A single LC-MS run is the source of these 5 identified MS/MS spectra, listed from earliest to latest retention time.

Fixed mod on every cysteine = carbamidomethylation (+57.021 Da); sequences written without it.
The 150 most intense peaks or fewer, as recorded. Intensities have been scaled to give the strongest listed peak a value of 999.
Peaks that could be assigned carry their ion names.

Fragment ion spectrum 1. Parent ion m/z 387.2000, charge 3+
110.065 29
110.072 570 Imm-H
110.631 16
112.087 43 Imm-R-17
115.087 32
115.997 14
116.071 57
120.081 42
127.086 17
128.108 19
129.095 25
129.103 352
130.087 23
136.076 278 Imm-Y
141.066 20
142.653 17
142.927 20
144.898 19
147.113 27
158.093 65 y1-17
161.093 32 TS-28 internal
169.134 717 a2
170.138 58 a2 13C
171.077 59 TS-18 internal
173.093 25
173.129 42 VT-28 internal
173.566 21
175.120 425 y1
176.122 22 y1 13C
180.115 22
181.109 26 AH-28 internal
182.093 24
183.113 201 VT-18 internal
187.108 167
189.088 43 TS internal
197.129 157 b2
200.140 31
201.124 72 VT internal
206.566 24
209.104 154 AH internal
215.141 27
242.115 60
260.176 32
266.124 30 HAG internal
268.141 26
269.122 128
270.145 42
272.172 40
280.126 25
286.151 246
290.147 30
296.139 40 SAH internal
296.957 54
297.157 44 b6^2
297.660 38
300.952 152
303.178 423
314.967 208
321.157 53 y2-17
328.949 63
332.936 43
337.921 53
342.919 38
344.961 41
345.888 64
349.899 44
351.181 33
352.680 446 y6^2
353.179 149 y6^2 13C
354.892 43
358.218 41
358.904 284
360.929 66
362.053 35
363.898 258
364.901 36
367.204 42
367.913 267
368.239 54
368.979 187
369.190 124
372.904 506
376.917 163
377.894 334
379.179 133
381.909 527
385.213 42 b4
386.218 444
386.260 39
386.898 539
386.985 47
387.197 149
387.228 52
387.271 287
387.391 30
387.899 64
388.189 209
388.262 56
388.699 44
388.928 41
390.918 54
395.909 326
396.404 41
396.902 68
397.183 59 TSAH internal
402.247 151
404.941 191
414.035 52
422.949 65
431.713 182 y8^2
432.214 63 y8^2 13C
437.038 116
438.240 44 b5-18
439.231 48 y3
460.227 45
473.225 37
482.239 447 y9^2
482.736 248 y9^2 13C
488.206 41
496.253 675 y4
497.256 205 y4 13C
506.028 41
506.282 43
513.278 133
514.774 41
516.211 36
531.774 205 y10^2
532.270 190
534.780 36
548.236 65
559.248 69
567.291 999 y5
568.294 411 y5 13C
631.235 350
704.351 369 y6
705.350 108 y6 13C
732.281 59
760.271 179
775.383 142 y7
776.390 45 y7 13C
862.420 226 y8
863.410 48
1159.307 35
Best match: PVTSAHAGTYR, 0.90
Molecular formula: C50H78N16O16
Calculated monoisotopic mass: 1158.5782 Da
Explained intensity: 44%
Stretches of unproven order: T9-Y10

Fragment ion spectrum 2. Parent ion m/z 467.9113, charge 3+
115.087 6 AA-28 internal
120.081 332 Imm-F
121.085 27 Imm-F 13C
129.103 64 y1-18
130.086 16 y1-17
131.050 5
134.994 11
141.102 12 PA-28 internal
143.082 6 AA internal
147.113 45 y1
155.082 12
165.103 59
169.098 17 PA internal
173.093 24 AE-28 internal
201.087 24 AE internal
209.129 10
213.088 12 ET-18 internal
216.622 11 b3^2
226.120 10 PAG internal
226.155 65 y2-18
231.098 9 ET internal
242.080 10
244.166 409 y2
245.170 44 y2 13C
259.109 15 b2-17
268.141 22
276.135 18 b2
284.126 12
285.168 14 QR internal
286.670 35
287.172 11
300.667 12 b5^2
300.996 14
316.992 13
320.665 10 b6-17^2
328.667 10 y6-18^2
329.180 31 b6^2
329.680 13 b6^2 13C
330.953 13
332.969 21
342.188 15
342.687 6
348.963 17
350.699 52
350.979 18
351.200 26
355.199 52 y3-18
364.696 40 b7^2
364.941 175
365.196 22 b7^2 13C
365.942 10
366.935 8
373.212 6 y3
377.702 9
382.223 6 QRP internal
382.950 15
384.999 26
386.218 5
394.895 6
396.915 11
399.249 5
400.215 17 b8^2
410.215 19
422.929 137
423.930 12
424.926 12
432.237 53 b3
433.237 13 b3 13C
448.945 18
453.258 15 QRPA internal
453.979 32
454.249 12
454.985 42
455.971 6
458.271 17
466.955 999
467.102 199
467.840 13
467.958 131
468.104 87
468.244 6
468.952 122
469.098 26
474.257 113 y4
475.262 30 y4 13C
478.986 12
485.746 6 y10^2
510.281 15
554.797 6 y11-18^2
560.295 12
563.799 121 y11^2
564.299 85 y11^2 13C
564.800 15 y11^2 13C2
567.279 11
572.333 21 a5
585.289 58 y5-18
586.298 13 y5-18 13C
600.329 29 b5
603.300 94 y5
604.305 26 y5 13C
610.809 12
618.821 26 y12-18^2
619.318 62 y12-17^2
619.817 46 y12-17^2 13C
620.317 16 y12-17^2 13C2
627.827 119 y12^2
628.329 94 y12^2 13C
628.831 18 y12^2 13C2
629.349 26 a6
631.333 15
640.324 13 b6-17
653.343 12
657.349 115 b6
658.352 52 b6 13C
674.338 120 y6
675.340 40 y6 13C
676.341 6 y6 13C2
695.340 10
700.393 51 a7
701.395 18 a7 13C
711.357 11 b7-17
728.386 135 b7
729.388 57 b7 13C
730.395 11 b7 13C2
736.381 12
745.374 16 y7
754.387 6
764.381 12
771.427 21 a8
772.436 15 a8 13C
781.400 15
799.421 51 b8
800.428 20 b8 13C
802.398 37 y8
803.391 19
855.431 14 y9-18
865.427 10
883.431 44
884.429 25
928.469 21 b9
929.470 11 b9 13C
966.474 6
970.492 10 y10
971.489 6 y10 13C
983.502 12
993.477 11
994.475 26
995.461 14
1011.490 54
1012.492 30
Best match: FQRPAGAAETEPK, 0.99
Molecular formula: C61H96N18O20
Calculated monoisotopic mass: 1400.7048 Da
Explained intensity: 53%
Stretches of unproven order: P4-A5

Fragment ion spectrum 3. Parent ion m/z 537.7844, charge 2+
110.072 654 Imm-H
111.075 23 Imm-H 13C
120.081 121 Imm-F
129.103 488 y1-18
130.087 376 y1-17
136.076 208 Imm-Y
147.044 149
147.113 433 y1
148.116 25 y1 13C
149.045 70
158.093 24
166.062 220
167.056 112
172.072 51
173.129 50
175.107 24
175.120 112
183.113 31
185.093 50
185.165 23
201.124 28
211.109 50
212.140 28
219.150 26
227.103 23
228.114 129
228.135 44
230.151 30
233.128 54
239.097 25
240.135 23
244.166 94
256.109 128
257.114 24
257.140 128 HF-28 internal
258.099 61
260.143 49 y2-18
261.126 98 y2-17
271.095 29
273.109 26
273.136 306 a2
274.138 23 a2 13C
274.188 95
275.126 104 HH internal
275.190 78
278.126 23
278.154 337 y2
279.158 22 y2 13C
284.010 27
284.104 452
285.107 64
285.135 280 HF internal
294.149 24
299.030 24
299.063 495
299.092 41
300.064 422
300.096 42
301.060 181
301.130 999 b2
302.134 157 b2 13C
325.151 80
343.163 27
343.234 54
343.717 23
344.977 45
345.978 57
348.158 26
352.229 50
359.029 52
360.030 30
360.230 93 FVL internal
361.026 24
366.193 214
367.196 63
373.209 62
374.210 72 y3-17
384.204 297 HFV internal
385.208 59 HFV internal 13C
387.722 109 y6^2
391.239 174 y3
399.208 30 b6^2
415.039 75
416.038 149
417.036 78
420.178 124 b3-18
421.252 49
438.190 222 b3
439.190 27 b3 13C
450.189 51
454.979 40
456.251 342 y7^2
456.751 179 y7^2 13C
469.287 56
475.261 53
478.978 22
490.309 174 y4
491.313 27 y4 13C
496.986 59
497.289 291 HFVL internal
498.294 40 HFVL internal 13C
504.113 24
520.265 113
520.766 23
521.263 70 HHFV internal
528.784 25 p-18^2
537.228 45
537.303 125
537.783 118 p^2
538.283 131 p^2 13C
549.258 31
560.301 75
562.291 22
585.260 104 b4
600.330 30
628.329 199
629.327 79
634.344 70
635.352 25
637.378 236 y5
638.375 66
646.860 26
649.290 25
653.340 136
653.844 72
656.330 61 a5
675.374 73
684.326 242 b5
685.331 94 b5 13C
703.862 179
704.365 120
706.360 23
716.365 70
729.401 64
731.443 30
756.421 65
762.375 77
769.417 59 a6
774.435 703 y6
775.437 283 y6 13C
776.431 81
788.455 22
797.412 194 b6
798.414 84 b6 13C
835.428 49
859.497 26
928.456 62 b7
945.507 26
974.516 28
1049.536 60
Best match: YHHFVLMK, 0.99
Molecular formula: C52H75N13O10S
Calculated monoisotopic mass: 1073.5481 Da
Explained intensity: 57%
Stretches of unproven order: none

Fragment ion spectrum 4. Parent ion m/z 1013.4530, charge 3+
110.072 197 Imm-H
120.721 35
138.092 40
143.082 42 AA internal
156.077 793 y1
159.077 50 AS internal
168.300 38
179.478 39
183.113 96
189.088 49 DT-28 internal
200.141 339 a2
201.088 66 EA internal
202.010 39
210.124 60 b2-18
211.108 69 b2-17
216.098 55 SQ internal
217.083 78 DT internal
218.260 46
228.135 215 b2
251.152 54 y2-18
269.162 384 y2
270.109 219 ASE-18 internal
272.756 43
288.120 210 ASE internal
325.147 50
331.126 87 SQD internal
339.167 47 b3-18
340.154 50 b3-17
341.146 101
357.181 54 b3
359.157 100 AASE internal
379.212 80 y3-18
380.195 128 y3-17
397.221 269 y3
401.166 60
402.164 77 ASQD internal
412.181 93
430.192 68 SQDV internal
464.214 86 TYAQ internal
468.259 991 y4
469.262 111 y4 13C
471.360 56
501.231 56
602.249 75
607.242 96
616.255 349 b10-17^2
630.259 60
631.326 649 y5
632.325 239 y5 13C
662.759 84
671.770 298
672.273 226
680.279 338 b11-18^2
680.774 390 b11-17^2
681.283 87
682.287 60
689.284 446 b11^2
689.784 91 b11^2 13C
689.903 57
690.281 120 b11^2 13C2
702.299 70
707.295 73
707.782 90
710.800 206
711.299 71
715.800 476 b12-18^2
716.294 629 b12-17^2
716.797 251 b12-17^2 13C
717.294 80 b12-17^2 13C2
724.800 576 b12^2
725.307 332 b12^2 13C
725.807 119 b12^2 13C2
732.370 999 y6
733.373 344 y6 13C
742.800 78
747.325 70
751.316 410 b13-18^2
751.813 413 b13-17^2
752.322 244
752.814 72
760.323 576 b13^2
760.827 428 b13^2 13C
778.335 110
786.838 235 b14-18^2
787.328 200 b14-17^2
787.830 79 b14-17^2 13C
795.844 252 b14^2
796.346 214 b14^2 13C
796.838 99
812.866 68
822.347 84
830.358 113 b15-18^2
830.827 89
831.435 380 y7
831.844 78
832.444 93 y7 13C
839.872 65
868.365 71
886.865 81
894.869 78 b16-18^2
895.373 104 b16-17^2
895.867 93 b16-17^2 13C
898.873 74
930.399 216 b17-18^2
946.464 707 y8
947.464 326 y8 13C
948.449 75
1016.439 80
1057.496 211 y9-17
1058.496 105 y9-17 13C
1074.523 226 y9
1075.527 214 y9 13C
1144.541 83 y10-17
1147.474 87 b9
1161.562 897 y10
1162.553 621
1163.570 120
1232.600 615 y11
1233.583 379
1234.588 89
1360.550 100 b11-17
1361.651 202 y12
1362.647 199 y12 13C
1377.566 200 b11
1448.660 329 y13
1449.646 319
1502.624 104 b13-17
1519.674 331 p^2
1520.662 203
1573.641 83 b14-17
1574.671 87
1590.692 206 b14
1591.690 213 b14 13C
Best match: QVEEDRQM(ox)DTEAAASEASQDVTYAQLH, 0.99
Molecular formula: C123H192N36O52S
Calculated monoisotopic mass: 3037.3207 Da
Explained intensity: 79%
Stretches of unproven order: Q1-V2, E4-D9, T10-E11

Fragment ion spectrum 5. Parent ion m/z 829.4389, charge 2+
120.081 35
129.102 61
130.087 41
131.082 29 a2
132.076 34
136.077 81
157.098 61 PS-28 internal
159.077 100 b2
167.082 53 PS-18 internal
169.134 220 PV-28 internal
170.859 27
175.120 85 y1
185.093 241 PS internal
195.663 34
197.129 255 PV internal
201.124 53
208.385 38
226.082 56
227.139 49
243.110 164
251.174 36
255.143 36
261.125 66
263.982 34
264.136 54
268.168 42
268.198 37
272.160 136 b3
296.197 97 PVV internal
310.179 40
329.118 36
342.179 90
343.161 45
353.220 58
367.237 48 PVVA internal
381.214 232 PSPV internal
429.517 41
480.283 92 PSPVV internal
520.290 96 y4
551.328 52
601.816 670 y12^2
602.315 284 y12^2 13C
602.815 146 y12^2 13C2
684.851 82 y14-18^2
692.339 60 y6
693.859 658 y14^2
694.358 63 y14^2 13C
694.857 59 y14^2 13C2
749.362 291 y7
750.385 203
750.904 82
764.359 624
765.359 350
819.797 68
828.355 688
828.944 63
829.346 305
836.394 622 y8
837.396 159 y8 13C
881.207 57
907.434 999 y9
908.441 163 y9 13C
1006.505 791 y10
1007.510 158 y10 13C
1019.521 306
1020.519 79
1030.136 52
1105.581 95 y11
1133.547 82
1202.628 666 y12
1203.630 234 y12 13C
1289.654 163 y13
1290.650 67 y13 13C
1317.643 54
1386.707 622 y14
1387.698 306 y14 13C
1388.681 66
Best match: SALPSPVVASGGN(deam)MTLR, 0.99
Molecular formula: C70H120N20O24S
Calculated monoisotopic mass: 1656.8505 Da
Explained intensity: 67%
Stretches of unproven order: S1-A2, G12-N13, M14-L16

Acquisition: Sample species: Homo sapiens. Precursor fragmentation: HCD.